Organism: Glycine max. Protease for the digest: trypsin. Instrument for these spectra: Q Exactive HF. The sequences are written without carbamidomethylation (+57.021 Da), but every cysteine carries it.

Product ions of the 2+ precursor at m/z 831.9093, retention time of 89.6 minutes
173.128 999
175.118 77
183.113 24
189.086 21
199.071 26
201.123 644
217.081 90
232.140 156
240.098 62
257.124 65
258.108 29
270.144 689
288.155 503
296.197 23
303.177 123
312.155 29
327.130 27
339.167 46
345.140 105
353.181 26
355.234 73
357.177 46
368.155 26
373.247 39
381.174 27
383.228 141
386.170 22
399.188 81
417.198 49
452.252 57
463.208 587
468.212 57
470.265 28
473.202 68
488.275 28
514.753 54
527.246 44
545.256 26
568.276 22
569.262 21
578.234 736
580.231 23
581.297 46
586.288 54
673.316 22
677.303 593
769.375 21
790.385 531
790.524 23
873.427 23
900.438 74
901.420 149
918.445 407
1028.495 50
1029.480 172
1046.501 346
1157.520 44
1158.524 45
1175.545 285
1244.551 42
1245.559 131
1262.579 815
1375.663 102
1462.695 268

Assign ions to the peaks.
173.128 a2, 1262.579 y11, 578.234 y5, 270.144 b3-H2O, 201.123 b2, 677.303 y6, 463.208 y4, 790.385 y7, 288.155 b3, 918.445 y8, 1046.501 y9, 1175.545 y10, 1462.695 y13, 1029.480 y9-NH3, 232.140 y2, 901.420 y8-NH3, 383.228 b4-H2O, 1245.559 y11-NH3, 303.177 y3, 345.140 SEQ internal, 1375.663 y12, 217.081 SE internal, 175.118 y1, 900.438 y8-H2O, 473.202 SEQQ internal, 257.124 QQ internal, 240.098 EQ-H2O internal, 514.753 y9-H2O++, 1028.495 y9-H2O, 417.198 SLSE internal, 1158.524 y10-NH3, 258.108 EQ internal, 470.265 b5-H2O, 488.275 b5, 327.130 SEQ-H2O internal, 199.071 SE-H2O internal, 368.155 EQQ-H2O internal, 183.113 b2-H2O, 873.427 b8, 386.170 EQQ internal, 189.086 SE-CO internal

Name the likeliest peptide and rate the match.
  SISLSEQQLVDCAGR, confident, 99%